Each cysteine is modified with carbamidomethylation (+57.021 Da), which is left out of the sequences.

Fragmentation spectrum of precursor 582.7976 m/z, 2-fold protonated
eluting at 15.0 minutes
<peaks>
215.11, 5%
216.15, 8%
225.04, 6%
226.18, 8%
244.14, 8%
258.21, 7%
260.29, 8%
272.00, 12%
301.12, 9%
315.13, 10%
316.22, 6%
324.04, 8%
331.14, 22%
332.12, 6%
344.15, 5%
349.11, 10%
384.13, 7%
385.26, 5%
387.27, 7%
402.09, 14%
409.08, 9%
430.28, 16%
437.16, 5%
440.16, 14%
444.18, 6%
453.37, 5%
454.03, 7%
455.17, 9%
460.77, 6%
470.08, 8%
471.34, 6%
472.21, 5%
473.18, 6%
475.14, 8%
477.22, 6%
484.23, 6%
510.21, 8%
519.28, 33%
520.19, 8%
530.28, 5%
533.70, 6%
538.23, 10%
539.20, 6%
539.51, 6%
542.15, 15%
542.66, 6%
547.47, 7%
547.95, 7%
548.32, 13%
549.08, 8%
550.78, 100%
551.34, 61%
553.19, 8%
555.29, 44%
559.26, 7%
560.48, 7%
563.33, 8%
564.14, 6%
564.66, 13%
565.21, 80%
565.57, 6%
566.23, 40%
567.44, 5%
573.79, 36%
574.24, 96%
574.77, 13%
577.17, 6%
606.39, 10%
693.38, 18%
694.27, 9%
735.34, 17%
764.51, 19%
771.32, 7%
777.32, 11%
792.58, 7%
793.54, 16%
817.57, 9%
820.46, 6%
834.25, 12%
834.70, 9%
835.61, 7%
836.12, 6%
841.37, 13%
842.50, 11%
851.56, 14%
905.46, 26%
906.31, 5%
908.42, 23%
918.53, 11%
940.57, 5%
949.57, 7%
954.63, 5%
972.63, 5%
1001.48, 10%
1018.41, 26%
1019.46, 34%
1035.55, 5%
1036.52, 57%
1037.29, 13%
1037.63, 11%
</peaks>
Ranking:
- KSDQM[Oxidation]EVAIK [firm]
Mods: oxidation on M5
Calculated monoisotopic mass: 1163.5856 Da
Precursor error: -4.3 ppm
Share of listed intensity explained: 23%
Cleavages seen: 6 of 9
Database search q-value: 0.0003
From protein: Protein kinase domain-containing protein (AB1Y20_015708, A0AB34K279)
Species: Prymnesium parvum
Order not shown by the fragments: D3-M5, V7-A8
Annotation: 216.15 [b2+]; 260.29 [y2+]; 331.14 [b3+ or y3+]; 430.28 [y4+]; 559.26 [y5+]; 574.24 [precursor-H2O++]; 606.39 [b5+]; 735.34 [b6+]; 834.25 [b7+ or y7+]; 905.46 [b8+]; 906.31 [b8+ isotope]; 949.57 [y8+]; 1001.48 [b9-NH3+]; 1018.41 [b9+]; 1036.52 [y9+]

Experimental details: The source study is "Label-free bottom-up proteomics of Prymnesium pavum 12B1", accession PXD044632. Sample species: Prymnesium parvum. The sample: strain: 12B1; material: lyophilized cell pellet; extract: tryptic peptides (urea/SDS lysate). Proteolytic enzyme: trypsin. The instrument was Orbitrap Fusion, and the fragmentation method was CID. Fragments were measured at unit resolution, so match them within 0.5 m/z.